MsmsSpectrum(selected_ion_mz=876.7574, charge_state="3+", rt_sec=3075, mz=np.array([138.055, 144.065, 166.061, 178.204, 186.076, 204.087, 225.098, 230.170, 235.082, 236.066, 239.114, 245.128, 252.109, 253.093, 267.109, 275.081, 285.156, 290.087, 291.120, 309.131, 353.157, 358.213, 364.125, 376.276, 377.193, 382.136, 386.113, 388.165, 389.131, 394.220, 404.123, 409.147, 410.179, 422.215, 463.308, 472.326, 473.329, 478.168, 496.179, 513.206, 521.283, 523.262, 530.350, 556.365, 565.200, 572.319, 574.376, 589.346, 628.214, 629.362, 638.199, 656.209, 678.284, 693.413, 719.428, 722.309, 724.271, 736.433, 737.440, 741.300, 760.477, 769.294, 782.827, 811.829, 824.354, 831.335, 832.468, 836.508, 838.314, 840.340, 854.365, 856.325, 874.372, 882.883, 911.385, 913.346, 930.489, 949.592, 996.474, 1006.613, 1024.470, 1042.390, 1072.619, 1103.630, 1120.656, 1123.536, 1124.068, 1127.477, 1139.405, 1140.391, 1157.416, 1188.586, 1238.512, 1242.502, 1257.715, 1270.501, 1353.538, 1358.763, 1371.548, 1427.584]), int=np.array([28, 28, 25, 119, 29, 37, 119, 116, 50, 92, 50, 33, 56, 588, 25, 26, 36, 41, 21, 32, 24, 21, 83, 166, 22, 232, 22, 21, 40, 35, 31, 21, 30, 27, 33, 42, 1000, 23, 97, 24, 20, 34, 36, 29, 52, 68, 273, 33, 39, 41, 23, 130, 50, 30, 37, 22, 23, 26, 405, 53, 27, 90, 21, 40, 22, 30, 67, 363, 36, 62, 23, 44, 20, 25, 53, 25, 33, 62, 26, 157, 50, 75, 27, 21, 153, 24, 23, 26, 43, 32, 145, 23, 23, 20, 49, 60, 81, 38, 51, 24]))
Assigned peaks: 225.10 a2 | 230.17 whole tag | 235.08 b2-H2O | 239.11 internal TH | 252.11 internal HN | 253.09 b2 | 267.11 internal HE | 275.08 internal NC[Carbamidomethyl] | 285.16 internal NGI | 309.13 internal HNG | 353.16 internal THN | 364.13 b3-H2O | 376.28 y1 | 382.14 b3 | 386.11 internal ENC[Carbamidomethyl]-H2O | 388.17 internal NC[Carbamidomethyl]I | 389.13 internal SGED | 404.12 internal ENC[Carbamidomethyl] | 410.18 internal THNG | 422.22 internal HNGI | 473.33 y2 | 478.17 b4-H2O | 496.18 b4 | 556.37 y3-H2O | 574.38 y3 | 628.21 a5 | 629.36 y9²⁺ | 638.20 b5-H2O | 656.21 b5 | 719.43 y4-H2O | 736.43 y11²⁺ | 737.44 y4 | 741.30 a6 | 769.29 b6 | 811.83 b14²⁺ | 831.34 b15-H2O²⁺ | 836.51 y5 | 838.31 b7-H2O | 840.34 b15²⁺ | 856.33 b7 | 913.35 b8 | 930.49 y15²⁺ | 949.59 y6 | 1006.61 y7 | 1042.39 b9 | 1103.63 y8-NH3 | 1120.66 y8 | 1124.07 y18²⁺ | 1139.41 b10-H2O | 1140.39 b10-NH3 | 1157.42 b10 | 1188.59 y19²⁺ | 1242.50 a11 | 1257.72 y9 | 1270.50 b11 | 1353.54 b12-H2O | 1358.76 y10 | 1371.55 b12
Ranking:
- DHENC[Carbamidomethyl]ISGEDITHNGIVYTPK[TMT6plex] (prob. 99%)
PTMs: carbamidomethylation on C5 and a TMT 6/10/11-plex tag on K21 | Elemental formula: C109[13C]4H175N30[15N]O39S | Precursor error: +0.6 ppm | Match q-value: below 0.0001 | Source protein: Pregnancy zone protein (Pzp, Q61838) | Organism: Mus musculus | Order not shown by the fragments: D1-H2

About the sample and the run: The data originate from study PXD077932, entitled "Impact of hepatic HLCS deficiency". Organism(s): Mus musculus. Digestion was done with trypsin. Spectra were recorded on Orbitrap Fusion Lumos using HCD fragmentation.